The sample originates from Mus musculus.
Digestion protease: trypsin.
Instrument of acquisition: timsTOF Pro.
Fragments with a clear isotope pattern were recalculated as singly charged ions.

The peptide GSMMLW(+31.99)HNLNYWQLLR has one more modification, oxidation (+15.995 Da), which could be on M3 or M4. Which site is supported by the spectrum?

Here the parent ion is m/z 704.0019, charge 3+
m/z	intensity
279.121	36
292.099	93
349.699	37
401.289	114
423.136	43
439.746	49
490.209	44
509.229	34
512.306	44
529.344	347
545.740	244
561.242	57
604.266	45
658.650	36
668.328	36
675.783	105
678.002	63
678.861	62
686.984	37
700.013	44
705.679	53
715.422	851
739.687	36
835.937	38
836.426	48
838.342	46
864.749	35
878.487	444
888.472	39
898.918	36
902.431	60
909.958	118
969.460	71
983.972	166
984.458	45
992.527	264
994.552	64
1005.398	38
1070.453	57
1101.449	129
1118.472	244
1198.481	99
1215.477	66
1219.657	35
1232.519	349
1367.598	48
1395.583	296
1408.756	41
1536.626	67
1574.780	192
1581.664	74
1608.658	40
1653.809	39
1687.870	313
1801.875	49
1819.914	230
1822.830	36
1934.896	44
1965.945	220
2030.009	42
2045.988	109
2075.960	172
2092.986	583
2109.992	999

GSM(+15.99)MLW(+31.99)HNLNYWQLLR, with M3 as the site. There is a fit between b3 at 292.099 and y13++ at 909.958 and M3, and none between b3 at 292.099 and y13++ at 909.958 and M4.

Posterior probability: 0.90
Peak identities: 292.10 b3; 349.70 y5-NH3++; 401.29 y3; 423.14 b4; 439.75 y6++; 529.34 y4; 678.86 y10++; 715.42 y5; 835.94 y12-NH3++; 878.49 y6; 909.96 y13++; 992.53 y7; 1005.40 b8; 1101.45 b9-NH3; 1118.47 b9; 1215.48 b10-NH3; 1219.66 y9; 1232.52 b10; 1395.58 b11; 1574.78 y11; 1581.66 b12; 1687.87 y12; 1801.88 y13-NH3; 1822.83 b14; 1965.95 y14; 2109.99 p